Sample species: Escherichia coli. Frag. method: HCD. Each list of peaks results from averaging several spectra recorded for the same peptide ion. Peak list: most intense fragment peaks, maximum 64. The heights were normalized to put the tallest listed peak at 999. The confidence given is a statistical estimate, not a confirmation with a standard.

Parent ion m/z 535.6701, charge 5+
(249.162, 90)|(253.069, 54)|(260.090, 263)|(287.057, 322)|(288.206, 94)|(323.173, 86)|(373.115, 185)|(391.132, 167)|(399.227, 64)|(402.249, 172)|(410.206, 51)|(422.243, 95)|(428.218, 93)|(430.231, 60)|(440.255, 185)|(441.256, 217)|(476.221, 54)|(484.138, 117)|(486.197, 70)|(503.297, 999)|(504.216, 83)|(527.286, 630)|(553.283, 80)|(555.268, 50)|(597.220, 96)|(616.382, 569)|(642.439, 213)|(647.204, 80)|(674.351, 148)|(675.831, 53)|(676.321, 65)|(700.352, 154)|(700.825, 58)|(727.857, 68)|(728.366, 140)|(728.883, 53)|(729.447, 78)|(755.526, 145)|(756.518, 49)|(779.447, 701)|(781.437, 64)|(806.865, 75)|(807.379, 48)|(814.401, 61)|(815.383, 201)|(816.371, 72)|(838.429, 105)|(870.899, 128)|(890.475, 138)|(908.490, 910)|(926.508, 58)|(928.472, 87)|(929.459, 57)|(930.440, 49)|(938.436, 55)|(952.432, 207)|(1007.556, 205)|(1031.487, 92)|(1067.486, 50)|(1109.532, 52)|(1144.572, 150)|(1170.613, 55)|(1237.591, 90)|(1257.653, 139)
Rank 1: DGSM(ox)IGLNKDILCQYVEYITNIR
Assignment confidence: 0.90
Elemental formula: C116H188N30O38S2; Monoisotopic mass: 2673.3142 Da; Bond coverage: 9 of 22; From protein: Ribonucleoside-diphosphate reductase 1 subunit beta (nrdB, P69924); Protein's organism: Escherichia coli; Order not shown by the fragments: D1-S3, M4-Q14, I22-R23
Peak identities:
| m/z | ion |
|---|---|
| 260.090 | b_3 |
| 288.206 | y_2 |
| 402.249 | y_3 |
| 503.297 | y_4 |
| 616.382 | y_5 |
| 779.447 | y_6 |
| 890.475 | y_7-H2O |
| 908.490 | y_7 |
| 1007.556 | y_8 |
| 1170.613 | y_9 |